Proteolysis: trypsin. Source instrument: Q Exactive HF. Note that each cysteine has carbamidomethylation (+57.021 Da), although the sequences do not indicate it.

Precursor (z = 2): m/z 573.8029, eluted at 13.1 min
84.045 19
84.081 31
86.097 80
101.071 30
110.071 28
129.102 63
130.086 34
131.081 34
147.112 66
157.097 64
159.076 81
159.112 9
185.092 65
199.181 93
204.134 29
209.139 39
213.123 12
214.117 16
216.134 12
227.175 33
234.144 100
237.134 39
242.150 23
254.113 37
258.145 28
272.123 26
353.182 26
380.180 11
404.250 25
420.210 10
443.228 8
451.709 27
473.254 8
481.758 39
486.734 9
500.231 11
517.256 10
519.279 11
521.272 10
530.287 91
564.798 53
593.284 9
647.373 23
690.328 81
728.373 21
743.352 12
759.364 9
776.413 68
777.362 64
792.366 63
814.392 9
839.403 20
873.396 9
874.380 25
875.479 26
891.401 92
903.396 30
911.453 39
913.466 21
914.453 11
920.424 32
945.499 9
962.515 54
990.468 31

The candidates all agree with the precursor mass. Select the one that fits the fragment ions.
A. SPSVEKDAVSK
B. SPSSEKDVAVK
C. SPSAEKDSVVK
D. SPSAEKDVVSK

Option: A; peptide: SPSVEKDAVSK.

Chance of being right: 99%
Peak labels: 84.045 immonium E-H2O | 84.081 immonium K-NH3 | 129.102 y1-H2O | 130.086 y1-NH3 | 147.112 y1 | 157.097 a2 | 185.092 b2 | 216.134 y2-H2O | 234.144 y2 | 254.113 b3-H2O | 272.123 b3 | 353.182 b4-H2O | 404.250 y4 | 473.254 y9-NH3²⁺ | 481.758 y9²⁺ | 500.231 b5 | 519.279 y5 | 530.287 y10²⁺ | 564.798 prec-H2O²⁺ | 647.373 y6 | 743.352 b7 | 776.413 y7 | 814.392 b8 | 875.479 y8 | 913.466 b9 | 945.499 y9-NH3 | 962.515 y9
Likely co-fragmented peptide: SAVNSPTEESK (2+), giving 159.076 b2 | 258.145 b3 | 690.328 y6 | 777.362 y7 | 891.401 y8 | 990.468 y9